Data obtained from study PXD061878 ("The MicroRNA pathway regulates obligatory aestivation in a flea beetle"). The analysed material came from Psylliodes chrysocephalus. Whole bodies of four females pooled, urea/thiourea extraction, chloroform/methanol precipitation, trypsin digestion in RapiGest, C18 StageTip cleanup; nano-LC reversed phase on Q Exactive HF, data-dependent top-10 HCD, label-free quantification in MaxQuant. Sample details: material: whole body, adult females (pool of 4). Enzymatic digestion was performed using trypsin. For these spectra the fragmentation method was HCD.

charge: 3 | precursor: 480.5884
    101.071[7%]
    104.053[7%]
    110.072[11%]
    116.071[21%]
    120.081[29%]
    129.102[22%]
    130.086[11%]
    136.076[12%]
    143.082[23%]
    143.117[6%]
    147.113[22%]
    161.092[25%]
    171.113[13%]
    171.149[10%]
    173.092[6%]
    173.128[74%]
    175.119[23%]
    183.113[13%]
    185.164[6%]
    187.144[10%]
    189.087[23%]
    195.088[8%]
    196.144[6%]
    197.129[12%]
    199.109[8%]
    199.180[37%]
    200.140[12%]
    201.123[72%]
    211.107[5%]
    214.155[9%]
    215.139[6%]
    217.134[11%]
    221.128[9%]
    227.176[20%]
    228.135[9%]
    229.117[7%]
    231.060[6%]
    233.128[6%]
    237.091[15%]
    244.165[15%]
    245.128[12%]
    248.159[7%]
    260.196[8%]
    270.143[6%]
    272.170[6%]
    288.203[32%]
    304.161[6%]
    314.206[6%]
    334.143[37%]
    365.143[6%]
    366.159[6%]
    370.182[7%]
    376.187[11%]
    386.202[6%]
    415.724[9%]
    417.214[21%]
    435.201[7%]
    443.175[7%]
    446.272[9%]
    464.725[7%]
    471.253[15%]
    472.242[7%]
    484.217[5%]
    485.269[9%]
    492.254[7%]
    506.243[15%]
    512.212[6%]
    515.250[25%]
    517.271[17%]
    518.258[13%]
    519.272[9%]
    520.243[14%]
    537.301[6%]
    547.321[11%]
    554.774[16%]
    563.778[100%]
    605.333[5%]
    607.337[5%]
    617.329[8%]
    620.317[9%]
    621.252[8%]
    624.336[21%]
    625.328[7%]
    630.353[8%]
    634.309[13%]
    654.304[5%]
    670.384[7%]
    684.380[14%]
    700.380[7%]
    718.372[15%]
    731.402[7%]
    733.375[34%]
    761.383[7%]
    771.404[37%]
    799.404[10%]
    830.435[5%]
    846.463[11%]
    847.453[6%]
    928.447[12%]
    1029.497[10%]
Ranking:
- SLIPTEDHTASIR [99%]
Modified residues: none
Precursor error: +1.2 ppm
Protein match: V-type proton ATPase subunit a (PSYICH_LOCUS10200, A0A9P0GHN4)
Position in protein: 155-167
Organism: Psylliodes chrysocephalus
Precursor neutral mass: 1438.743 Da
Residues whose order the peaks leave open: S1-L2, A10-S11
Labelled peaks: imm(H) = 110.072, a2 = 173.128, y1 = 175.119, b2-18 = 183.113, b2 = 201.123, y2 = 288.203, b3 = 314.206, y10^3+ = 376.187, internal PTED = 443.175, y4 = 446.272, y8^2+ = 464.725, y9-18^2+ = 506.243, y9^2+ = 515.250, y5 = 547.321, y10-18^2+ = 554.774, y10^2+ = 563.778, y11^2+ = 620.317, y6 = 684.380, y7 = 799.404, y8 = 928.447, y9 = 1029.497